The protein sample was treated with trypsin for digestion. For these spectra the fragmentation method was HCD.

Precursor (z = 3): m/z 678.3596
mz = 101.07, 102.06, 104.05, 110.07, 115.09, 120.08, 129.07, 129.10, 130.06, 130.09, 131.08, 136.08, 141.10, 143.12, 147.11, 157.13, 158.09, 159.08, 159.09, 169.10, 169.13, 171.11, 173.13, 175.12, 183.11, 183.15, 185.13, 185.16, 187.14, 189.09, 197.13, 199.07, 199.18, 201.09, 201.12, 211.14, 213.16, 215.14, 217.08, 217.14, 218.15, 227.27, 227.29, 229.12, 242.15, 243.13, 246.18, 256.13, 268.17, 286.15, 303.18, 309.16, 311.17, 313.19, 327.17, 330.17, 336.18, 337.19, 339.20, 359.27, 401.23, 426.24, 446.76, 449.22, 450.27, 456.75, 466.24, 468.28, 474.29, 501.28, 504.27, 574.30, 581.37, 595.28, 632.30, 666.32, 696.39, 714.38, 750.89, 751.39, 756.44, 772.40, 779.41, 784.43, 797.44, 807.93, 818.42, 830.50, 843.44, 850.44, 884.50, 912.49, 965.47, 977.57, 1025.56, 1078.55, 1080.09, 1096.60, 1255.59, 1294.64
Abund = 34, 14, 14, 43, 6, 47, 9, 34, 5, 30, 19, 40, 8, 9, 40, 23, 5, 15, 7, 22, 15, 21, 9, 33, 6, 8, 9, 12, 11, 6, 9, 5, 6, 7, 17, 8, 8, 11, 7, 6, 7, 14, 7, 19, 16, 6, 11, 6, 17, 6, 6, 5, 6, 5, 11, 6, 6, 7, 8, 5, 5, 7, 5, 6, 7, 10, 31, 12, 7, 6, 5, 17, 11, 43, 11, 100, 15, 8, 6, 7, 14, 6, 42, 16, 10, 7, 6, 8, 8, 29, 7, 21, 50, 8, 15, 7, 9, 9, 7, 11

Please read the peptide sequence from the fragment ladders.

Given a precursor m/z of 678.3596 and a charge of 3+, the neutral mass equals 2032.057 Da.

y series read C-terminus first; origin at water plus a proton (19.018):
y1 175.12: +156.10 = R
y2 303.18: +128.06 = Q
y3 466.24: +163.06 = Y
y4 595.28: +129.04 = E
y5 666.32: +71.04 = A
y6 779.41: +113.09 = L/I
y7 850.44: +71.03 = A
y8 965.47: +115.03 = D
y9 1078.55: +113.08 = L/I
y11 1294.64: +216.09 = possibly C + L/I, or D + T, or E + S
End of the y ladder to MH+: 738.42 = a gap, not read here

b-ion ladder, read starting at the N-terminus, from a single proton (1.007):
b2 159.08: +158.07 = possibly A + S, or G + T
b3 256.13: +97.05 = P
b4 327.17: +71.04 = A
b5 426.24: +99.07 = V

From b 426.24, y 1294.64 and the neutral mass: 313.19 = a gap, not read here

That gives [gap 158.07]PAV[gap 313.19][gap 216.09]LDALAEYQR; these steps do not settle the rest. Leu and Ile weigh the same, so both are written L.

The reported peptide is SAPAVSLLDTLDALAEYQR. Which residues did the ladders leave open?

158.07 Da is SA, whose residues add up to 158.069.
313.19 Da is SLL, whose residues add up to 313.200.
216.09 Da is DT, whose residues add up to 216.075.
The peptide's calculated mass is 2032.048 Da.

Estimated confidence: 99%
Fragment annotation: 175.12 is y1 | 303.18 is y2 | 466.24 is y3 | 595.28 is y4 | 666.32 is y5 | 779.41 is y6 | 850.44 is y7 | 965.47 is y8 | 1078.55 is y9 | 1294.64 is y11 | 159.08 is b2 | 256.13 is b3 | 327.17 is b4 | 426.24 is b5 | 158.09 is y1-NH3 | 286.15 is y2-NH3 | 449.22 is y3-NH3 | 309.16 is b4-H2O | 131.08 is a2 | 268.17 is int PAV | 330.17 is int LDT | 339.20 is int APAV | 468.28 is int PAVSL | 581.37 is int PAVSLL | 101.07 is Q immonium | 102.06 is E immonium | 136.08 is Y immonium